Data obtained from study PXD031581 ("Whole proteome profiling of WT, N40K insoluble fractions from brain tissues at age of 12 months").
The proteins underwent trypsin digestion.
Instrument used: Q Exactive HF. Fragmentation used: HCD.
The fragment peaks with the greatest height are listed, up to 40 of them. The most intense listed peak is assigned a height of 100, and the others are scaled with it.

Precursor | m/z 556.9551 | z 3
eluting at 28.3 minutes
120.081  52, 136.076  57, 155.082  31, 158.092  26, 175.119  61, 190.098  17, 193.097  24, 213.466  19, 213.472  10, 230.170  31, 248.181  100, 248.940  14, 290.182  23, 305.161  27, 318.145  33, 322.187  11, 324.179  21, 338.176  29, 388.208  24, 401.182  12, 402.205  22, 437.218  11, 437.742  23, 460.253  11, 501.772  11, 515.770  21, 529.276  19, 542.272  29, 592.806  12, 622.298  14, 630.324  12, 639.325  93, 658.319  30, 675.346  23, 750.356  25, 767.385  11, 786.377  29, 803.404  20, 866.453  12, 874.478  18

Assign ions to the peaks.
120.081  F immonium
136.076  Y immonium
155.082  internal PG
158.092  y1-NH3
175.119  y1
230.170  whole tag
305.161  y2-NH3
318.145  internal PGY
322.187  y2
338.176  b3^2
402.205  b4^2
515.770  b6^2
529.276  b2-NH3
542.272  y4
592.806  b8^2
622.298  y5-NH3
639.325  y5
658.319  b3-NH3
675.346  b3
750.356  y6-NH3
767.385  y6
786.377  b4-NH3
803.404  b4
866.453  y7

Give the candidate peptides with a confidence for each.
1) [TMT6plex]-RC[Carbamidomethyl]EQVQPGYFR 99%

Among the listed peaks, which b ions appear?
b3, b4, b6 and b8.

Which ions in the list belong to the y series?
y1, y2, y4, y5, y6 and y7.